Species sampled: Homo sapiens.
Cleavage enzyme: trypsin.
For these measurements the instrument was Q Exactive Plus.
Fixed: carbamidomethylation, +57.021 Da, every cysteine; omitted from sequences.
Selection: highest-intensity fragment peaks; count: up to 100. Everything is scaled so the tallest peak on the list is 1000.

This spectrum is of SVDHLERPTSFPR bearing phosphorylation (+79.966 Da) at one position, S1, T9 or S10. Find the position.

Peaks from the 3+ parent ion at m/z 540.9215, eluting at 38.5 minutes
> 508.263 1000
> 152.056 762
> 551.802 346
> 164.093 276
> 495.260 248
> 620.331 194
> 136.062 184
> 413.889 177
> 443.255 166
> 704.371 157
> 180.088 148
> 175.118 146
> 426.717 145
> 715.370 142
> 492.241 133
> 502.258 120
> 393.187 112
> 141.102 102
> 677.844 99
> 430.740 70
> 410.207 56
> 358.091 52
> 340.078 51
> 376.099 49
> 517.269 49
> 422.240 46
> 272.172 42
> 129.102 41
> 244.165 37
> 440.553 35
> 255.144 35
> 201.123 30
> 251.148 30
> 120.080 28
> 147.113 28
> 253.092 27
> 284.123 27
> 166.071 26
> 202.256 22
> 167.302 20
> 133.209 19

The observation of y8++ at 495.260, y9++ at 551.802 and y10++ at 620.331 is consistent with S1 and inconsistent with T9. The ions y8++ at 495.260, y9++ at 551.802 and y10++ at 620.331 fit S1 and not S10. The modification resides on S1; written in full, S[+79.9663]VDHLERPTSFPR.

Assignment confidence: confident
Ions assigned: immonium F = 120.080, y1 = 175.118, internal HL = 251.148, internal DH = 253.092, y2-NH3 = 255.144, y2 = 272.172, b3-H3PO4 = 284.123, b7-H3PO4++ = 410.207, y10+++ = 413.889, y7++ = 430.740, y8++ = 495.260, p-H3PO4+++ = 508.263, y9++ = 551.802, y10++ = 620.331, y11++ = 677.844, y6 = 704.371